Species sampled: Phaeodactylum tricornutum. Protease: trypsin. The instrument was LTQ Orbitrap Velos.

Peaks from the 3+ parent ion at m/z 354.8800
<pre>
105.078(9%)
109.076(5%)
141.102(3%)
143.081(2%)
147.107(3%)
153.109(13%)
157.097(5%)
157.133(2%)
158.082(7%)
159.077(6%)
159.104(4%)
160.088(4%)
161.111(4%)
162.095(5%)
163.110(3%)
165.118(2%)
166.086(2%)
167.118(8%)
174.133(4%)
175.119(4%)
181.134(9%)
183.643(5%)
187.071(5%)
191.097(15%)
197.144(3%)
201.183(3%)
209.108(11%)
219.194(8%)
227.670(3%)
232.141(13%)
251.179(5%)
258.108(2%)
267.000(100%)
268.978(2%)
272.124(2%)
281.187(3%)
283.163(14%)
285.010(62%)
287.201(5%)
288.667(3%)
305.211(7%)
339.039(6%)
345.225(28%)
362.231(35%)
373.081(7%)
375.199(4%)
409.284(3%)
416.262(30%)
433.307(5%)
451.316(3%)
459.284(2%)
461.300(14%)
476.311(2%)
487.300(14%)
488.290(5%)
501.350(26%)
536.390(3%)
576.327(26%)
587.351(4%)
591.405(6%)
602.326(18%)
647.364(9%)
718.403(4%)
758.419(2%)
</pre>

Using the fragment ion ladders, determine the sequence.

A precursor at m/z 354.8800 with charge 3+ means a neutral mass of 1061.618 Da.

y ions read from the C-terminal end; the starting point is water plus a proton (19.018):
y1 175.119: +156.101 = R
y2 232.141: +57.022 = G
y3 345.225: +113.084 = L/I
y4 416.262: +71.037 = A
y5 487.300: +71.038 = A
y6 602.326: +115.026 = D
The last y ion falls 460.30 short of MH+, which corresponds to a gap (could be R, or G + V, after taking off the terminal +304.21, in either order)

b ions: N-terminus first, starting mass one proton (1.007):
b1 362.231: +361.224 = G with the terminal +304.21
b2 461.300: +99.069 = V
b3 576.327: +115.027 = D
b4 647.364: +71.037 = A
b5 718.403: +71.039 = A
Step from the last b ion to MH+ less water: 326.21 = an unread stretch

The matching peptide is (itraq8)-GVDAAIGR; 1061.614 Da is its calculated mass. The ladders do not distinguish L from I.

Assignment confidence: 0.99
Assigned peaks: 175.119 is y1, 232.141 is y2, 345.225 is y3, 416.262 is y4, 487.300 is y5, 602.326 is y6, 362.231 is b1, 461.300 is b2, 576.327 is b3, 647.364 is b4, 718.403 is b5, 433.307 is a2, 258.108 is internal DAA, 305.211 is whole tag